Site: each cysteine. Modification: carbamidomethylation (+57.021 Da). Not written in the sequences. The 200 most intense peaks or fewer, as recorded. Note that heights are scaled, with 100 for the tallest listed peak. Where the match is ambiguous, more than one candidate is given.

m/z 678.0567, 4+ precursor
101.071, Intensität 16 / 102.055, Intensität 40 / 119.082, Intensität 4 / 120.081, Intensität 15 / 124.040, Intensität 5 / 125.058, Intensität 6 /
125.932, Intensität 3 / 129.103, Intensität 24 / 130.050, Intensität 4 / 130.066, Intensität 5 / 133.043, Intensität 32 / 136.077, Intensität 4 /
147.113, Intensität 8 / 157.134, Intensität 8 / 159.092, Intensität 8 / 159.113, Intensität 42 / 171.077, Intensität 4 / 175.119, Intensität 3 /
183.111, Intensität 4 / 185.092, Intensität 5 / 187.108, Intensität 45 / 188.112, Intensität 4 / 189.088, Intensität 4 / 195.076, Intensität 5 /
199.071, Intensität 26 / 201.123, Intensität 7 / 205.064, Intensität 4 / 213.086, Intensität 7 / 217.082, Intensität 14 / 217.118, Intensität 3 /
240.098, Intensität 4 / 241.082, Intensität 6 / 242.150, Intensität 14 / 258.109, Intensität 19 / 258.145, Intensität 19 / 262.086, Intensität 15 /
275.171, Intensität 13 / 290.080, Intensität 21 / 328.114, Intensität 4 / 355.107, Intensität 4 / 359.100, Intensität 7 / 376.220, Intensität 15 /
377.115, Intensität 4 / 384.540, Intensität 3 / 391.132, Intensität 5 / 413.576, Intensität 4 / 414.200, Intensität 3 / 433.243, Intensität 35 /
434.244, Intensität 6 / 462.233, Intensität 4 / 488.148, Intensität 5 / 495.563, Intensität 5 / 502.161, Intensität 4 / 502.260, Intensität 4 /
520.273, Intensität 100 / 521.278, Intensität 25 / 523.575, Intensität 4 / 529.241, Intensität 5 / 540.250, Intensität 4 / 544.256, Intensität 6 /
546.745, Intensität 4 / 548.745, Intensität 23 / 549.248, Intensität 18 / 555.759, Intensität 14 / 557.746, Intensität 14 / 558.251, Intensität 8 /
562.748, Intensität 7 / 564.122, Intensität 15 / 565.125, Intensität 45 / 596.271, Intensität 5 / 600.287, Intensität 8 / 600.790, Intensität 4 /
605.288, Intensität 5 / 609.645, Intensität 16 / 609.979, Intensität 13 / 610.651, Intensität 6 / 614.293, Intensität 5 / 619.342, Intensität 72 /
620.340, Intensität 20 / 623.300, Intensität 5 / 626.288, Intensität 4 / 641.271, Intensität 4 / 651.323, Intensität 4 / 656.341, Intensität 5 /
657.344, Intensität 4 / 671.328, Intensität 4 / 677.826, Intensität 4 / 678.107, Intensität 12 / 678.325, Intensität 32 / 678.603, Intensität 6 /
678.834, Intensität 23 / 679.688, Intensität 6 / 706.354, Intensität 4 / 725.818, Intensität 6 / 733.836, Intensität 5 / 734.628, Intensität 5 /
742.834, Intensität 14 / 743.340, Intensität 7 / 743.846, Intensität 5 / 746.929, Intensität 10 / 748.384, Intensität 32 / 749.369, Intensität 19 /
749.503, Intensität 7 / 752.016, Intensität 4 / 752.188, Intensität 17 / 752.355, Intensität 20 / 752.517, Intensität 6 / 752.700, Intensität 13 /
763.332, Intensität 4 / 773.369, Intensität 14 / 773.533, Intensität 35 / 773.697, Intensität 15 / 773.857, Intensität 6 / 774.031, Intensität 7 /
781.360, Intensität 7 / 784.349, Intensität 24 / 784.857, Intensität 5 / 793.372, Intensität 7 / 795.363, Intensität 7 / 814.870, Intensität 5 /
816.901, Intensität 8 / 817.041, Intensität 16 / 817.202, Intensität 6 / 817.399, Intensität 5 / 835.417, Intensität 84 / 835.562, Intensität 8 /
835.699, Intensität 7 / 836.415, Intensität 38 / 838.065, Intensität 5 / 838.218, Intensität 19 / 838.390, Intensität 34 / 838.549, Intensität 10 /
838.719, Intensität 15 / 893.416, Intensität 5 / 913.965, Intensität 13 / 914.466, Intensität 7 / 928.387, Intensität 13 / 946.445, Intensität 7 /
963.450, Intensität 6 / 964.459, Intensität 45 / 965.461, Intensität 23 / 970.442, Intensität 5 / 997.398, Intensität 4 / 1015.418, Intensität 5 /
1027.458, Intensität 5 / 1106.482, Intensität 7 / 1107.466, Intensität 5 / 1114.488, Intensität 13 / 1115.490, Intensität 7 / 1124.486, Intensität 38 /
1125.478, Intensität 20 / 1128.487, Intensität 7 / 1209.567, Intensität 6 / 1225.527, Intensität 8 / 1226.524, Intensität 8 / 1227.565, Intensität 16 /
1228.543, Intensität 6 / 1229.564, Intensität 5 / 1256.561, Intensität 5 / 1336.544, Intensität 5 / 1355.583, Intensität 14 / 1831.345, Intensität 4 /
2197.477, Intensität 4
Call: VSGGSTHGTWGSLQETCESEVSGTQK [0.99]
Theoretical neutral mass: 2708.1984 Da
Protein match: Trinucleotide repeat-containing gene 6A protein (TNRC6A, Q8NDV7)
Measured neutral mass: 2708.198 Da
Order not shown by the fragments: V1-S2, G3-H7, G8-T9, Q14-E15
Matched peaks:
y1: 147.113
y2: 275.171
y3: 376.220
y4: 433.243
y5: 520.273
y6: 619.342
y7: 748.384
y8: 835.417
y9: 964.459
y10: 1124.486
y10^2: 562.748
y11: 1225.527
b2: 187.108
b7: 626.288
b9: 784.349
b10: 970.442
b11: 1027.458
b12: 1114.488
b12^2: 557.746
b13: 1227.565
b13^2: 614.293
b15^2: 742.834
b16^2: 793.372
y1-18: 129.103
y2-17: 258.145
y5-18: 502.260
y9-18: 946.445
y10-18: 1106.482
y10-17: 1107.466
b12-18^2: 548.745
b13-18: 1209.567
b13-18^2: 605.288
b15-18^2: 733.836
a2: 159.113
ST-18 internal: 171.077
SL-18 internal: 183.111
ST internal: 189.088
ES-18 internal: 199.071
SL internal: 201.123
ES internal: 217.082
QE-18 internal: 240.098
LQ internal: 242.150
QE internal: 258.109
TC internal: 262.086
CE internal: 290.080
CES-18 internal: 359.100
CES internal: 377.115
imm. Q: 101.071
imm. E: 102.055
imm. C(cam): 133.043
imm. W: 159.092
b2 M+1: 188.112
y4 M+1: 434.244
y5 M+1: 521.278
b12-18^2 M+1: 549.248
b12^2 M+1: 558.251
y6 M+1: 620.340
b15^2 M+1: 743.340
b15^2 M+2: 743.846
y8 M+1: 836.415
y9 M+1: 965.461
b12 M+1: 1115.490
y11 M+1: 1226.524

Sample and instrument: Sample organism: Homo sapiens. Sample details: strain: HEK293T; medium: DMEM with 10% fetal calf serum and 2 mM glutamine; method: Q Exactive, HCD, label-free. Proteins were proteolysed with trypsin. Acquired with HCD fragmentation.